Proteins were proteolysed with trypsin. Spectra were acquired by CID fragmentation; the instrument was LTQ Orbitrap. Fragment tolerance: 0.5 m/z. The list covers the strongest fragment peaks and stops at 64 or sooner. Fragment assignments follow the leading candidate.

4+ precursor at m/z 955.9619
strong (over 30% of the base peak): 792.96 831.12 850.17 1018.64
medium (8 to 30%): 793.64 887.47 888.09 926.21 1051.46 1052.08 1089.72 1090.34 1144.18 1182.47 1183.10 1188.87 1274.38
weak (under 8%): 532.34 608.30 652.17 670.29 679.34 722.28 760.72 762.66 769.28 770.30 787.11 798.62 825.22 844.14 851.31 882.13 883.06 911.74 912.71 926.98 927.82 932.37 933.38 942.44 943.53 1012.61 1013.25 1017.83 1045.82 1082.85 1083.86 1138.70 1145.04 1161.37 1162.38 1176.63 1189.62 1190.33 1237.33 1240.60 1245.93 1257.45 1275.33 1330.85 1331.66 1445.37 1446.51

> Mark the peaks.
532.34 -> y4, 911.74 -> y17^2, 1188.87 -> y22^2, 792.96 -> y22^3, 831.12 -> y23^3 +N, 850.17 -> y24^3 +G, 1330.85 -> y25^2 +L, 887.47 -> y25^3, 1051.46 -> y29^3, 1089.72 -> y30^3 +D, 1144.18 -> y31^3 +Y, 1182.47 -> y32^3 +D, 670.29 -> b5, 769.28 -> b6 +V, 932.37 -> b7 +Y, 1161.37 -> b9 +ND, 1331.66 -> b11 +LG, 926.21 -> y26^3 or y8-18, 1274.38 -> y24^2 or b10, 933.38 -> b7 M+1, 1162.38 -> b9 M+1

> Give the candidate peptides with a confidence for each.
IYDYDVYNDLGNPDENVNLARPVLGGSSTHPYPR (secure)

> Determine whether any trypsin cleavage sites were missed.
It has none.

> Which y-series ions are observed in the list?
y4, y17, y22, y23, y24, y25, y29, y30, y31 and y32.